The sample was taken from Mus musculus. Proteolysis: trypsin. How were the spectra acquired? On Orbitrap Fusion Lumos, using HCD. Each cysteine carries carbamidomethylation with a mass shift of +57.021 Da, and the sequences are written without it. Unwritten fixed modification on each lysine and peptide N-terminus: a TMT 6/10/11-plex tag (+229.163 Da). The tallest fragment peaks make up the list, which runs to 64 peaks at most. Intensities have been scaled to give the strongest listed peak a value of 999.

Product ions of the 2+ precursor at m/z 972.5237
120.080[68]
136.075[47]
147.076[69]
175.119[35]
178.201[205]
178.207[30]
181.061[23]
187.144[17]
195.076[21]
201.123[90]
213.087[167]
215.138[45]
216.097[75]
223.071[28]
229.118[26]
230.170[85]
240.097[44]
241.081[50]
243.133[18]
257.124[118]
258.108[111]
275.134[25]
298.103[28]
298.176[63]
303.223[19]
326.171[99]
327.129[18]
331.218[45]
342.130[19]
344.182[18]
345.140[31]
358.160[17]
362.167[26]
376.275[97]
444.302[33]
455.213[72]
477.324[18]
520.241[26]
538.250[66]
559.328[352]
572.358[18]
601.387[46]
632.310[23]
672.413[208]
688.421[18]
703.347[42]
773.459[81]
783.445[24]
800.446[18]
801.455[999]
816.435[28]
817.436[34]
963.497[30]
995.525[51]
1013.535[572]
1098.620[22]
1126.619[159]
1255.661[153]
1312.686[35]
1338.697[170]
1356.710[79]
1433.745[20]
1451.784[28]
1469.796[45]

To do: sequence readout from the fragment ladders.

Given a precursor m/z of 972.5237 and a charge of 2+, the neutral mass equals 1943.033 Da.

Series: y; read from: C-terminus; start: water plus a proton (19.018):
y1 147.076: +128.058 = Q
y2 275.134: +128.058 = Q
y3 362.167: +87.033 = S
Beyond the last y ion, up to the whole peptide (MH+): 1581.87 = a stretch that the mass alone does not identify

The b series goes from the N-terminus, and its starting value is a proton (1.007):
b1 331.218: +330.211 = T with the terminal +229.16
b2 444.302: +113.084 = L/I
b3 559.328: +115.026 = D
b4 672.413: +113.085 = L/I
b5 801.455: +129.042 = E
b7 1013.535: +212.080 = a gap consistent with D + P
b8 1126.619: +113.084 = L/I
b9 1255.661: +129.042 = E
b10 1356.710: +101.049 = T
b11 1469.796: +113.086 = L/I

Joining the ladders at b 1469.796 and y 362.167: 113.08 = L/I

What the steps support is TLDLE<212.080>LETLLSQQ; they leave the rest open. Any L could be I.

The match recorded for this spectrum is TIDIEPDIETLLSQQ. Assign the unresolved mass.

212.080: PD, 212.080 by calculation
Total: 1943.030 Da calculated, 1943.033 Da from the precursor.

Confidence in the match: 99%
Peak labels: 147.08 = y1, 275.13 = y2, 362.17 = y3, 331.22 = b1, 444.30 = b2, 559.33 = b3, 672.41 = b4, 801.46 = b5, 1013.54 = b7, 1126.62 = b8, 1255.66 = b9, 1356.71 = b10, 1469.80 = b11, 257.12 = y2-H2O, 258.11 = y2-NH3, 345.14 = y3-NH3, 783.45 = b5-H2O, 995.53 = b7-H2O, 1338.70 = b10-H2O, 1451.78 = b11-H2O, 303.22 = a1, 773.46 = a5, 1098.62 = a8, 187.14 = internal TL-CO, 201.12 = internal LS, 213.09 = internal PD, 215.14 = internal TL, 216.10 = internal SQ, 229.12 = internal ID, 243.13 = internal IE, 326.17 = internal PDI, 342.13 = internal EPD, 344.18 = internal IET, 358.16 = internal DIE, 455.21 = internal DIEP, 230.17 = tag ion